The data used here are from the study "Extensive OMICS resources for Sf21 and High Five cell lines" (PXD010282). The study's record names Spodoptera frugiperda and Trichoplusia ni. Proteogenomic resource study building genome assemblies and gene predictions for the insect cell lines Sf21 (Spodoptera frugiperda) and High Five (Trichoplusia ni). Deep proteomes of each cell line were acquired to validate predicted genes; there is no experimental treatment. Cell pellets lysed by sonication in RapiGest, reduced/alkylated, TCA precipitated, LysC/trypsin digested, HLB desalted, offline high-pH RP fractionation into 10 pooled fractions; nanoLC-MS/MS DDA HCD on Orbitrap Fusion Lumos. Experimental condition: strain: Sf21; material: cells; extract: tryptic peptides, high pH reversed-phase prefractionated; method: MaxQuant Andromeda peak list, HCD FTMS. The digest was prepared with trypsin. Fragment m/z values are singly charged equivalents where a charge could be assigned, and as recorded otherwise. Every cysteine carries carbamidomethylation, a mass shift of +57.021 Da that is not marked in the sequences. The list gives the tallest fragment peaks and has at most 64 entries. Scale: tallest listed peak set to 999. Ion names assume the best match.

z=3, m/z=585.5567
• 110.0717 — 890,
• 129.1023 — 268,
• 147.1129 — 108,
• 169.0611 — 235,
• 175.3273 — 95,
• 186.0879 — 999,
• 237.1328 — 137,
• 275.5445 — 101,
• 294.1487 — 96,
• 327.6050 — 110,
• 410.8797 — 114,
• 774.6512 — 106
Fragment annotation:
| m/z | ion |
|---|---|
| 147.1129 | y1+ +K |
| 294.1487 | y2+ +M[Oxidation] |
| 186.0879 | b2+ +GQ |
| 129.1023 | y1-H2O+ |
| 169.0611 | b2-NH3+ |
| 237.1328 | internal-VH |
| 110.0717 | imm(H) |
Call: GQVHDDM[Oxidation]DCSHYM[Oxidation]K (prob. 60%); or something unlisted (prob. 40%)
Measured neutral mass: 1753.648 Da